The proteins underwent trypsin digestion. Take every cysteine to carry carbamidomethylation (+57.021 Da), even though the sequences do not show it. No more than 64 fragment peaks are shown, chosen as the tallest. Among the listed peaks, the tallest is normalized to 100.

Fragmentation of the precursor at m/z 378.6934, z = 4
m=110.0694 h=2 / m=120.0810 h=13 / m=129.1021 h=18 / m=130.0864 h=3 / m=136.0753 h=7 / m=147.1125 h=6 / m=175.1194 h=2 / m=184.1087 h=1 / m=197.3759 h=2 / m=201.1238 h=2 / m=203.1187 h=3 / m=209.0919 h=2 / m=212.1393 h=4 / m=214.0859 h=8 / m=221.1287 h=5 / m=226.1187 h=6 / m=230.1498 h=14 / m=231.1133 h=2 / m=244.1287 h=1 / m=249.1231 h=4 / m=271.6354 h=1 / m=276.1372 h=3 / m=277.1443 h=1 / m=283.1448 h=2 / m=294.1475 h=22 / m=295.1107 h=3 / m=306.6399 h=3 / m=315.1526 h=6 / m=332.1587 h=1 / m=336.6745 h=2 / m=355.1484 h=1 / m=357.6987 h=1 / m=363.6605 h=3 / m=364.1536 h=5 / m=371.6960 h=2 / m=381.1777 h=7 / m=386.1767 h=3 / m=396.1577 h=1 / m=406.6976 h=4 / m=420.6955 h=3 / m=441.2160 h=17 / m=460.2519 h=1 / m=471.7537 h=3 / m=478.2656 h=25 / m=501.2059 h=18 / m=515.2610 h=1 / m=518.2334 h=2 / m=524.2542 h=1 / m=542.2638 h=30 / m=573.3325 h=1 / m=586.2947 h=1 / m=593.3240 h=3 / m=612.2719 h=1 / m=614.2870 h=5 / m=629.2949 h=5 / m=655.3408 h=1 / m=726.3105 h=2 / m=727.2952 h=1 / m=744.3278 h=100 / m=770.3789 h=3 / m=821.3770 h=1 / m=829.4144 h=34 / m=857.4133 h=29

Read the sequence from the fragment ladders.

The precursor, m/z 378.6934 with charge state 4+, has neutral mass 1510.744 Da.

In the y series, reading runs from the C-terminus and begins at water plus a proton (19.018):
y1 147.1125: +128.0947 = K
y2 294.1475: +147.0350 = M(+15.99)
y3 441.2160: +147.0685 = F
y4 542.2638: +101.0478 = T
y5 655.3408: +113.0770 = L/I
MH+ minus the last y ion: 856.41 = unidentified residues

b ions in order from the N-terminus, measured from a proton (1.007):
b2 244.1287: +243.1214 = a mass that would fit D + K, or R + S
b4 515.2610: +271.1323 = a mass that would fit D + R
b5 629.2949: +114.0339 = N
b6 744.3278: +115.0329 = D
b7 857.4133: +113.0855 = L/I

The steps fix [243.1214][271.1323]NDLLTFM[Oxidation]K, where a mass stands for residues that they leave open. Leu and Ile weigh the same, so both are written L.

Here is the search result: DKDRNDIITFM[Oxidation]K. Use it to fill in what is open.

243.1214 = DK (calculated 243.122)
271.1323 = DR (calculated 271.128)
Whole peptide: calculated 1510.745 Da, measured 1510.744.

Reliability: very high, 99%
Peak assignments:
y1 147.1125
y2 294.1475
y3 441.2160
y4 542.2638
y4++ 271.6354
y5 655.3408
b2 244.1287
b4 515.2610
b5 629.2949
b5++ 315.1526
b6 744.3278
b7 857.4133
y1-H2O 129.1021
y1-NH3 130.0864
y2-CH4SO 230.1498
y2-H2O 276.1372
y4-CH4SO 478.2656
y4-H2O 524.2542
b2-H2O 226.1187
b4-H2O++ 249.1231
b5-NH3 612.2719
b5-NH3++ 306.6399
b6-H2O 726.3105
b6-NH3 727.2952
b6-H2O++ 363.6605
b6-NH3++ 364.1536
b7-NH3++ 420.6955
a7 829.4144
int. FM[Oxidation] 295.1107
int. DRN 386.1767
int. TFM[Oxidation] 396.1577
int. DRND 501.2059
immonium F 120.0810